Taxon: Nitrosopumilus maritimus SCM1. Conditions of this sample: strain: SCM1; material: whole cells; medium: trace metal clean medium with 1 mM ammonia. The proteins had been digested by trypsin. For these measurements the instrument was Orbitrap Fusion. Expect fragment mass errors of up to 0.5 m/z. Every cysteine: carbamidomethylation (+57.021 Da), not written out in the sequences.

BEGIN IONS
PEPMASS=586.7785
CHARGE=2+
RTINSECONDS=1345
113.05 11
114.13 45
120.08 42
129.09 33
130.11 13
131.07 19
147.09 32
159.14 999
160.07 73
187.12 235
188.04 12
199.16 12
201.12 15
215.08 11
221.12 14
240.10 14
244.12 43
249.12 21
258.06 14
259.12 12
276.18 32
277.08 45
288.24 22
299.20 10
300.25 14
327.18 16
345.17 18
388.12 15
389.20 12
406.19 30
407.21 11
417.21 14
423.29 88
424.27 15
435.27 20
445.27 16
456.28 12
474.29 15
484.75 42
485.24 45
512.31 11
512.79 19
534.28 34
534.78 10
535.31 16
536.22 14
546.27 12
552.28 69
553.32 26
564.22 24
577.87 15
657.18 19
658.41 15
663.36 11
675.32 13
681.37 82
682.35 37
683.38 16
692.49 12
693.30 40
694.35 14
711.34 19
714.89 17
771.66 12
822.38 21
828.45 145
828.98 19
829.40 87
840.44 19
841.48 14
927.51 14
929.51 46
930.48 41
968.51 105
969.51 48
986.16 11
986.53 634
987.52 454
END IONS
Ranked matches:
* SVGTFEEFEK (99%)
Elemental formula: C53H77N11O19 | Error: +2.3 ppm | Intensity explained: 72% | Backbone bonds with an ion: 8 of 9 | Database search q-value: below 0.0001 | Protein match: Acetolactate synthase (Nmar_1072, A9A4J0) | Residues: 287-296 | Observed mass: 1171.542 Da
Fragment matches: a2 at 159.14 | y8 at 986.53 | y8 M+1 at 987.52 | b2 at 187.12 | y6 at 828.45 | y8-H2O at 968.51 | y3 at 423.29 | y5 at 681.37 | y4 at 552.28 | y7 at 929.51 | b3 at 244.12 | immonium F at 120.08 | y8-H2O++ at 484.75 | y5 M+1 at 682.35 | y1-H2O at 129.09 | y2 at 276.18 | y1 at 147.09 | y4 M+1 at 553.32 | y3 M+1 at 424.27